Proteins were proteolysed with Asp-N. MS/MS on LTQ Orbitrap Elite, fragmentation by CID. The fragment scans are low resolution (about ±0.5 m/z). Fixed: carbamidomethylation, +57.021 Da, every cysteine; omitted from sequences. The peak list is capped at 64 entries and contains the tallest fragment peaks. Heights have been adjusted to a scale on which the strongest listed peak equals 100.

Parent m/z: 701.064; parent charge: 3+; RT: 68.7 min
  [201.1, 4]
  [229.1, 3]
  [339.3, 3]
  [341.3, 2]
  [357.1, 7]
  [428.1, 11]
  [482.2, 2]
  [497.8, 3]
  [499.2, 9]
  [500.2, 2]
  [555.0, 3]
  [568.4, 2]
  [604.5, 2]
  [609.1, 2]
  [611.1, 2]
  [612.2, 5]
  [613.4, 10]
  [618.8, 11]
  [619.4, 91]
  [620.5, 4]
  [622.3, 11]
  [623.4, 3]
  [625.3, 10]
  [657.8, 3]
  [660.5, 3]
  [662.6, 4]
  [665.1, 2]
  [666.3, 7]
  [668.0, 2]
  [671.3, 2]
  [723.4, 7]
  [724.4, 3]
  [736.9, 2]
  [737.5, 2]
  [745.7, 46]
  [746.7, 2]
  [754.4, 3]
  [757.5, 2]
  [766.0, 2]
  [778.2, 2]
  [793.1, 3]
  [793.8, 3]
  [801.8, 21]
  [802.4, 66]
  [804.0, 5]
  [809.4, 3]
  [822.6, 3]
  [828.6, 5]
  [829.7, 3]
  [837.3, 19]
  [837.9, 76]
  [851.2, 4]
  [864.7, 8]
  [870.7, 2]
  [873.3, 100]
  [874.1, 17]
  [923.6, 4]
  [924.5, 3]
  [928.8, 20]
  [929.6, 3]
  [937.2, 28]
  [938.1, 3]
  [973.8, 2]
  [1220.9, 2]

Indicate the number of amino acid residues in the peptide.
20 residues in total.

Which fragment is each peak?
y5 = 622.3, y6 = 723.4, y7 = 822.6, y8 = 923.6, y14(2+) = 745.7, y15(2+) = 802.4, y16(2+) = 837.9, y17(2+) = 873.3, y18(2+) = 937.2, y18(3+) = 625.3, b2 = 229.1, b3 = 357.1, b4 = 428.1, b5 = 499.2, b6 = 612.2, b5-NH3 = 482.2, a2 = 201.1, b5+i = 500.2, y5+i = 623.4, y6+i = 724.4, y8+i = 924.5

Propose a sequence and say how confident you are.
DIQAAINPVAGKTVTPKQLH (99%)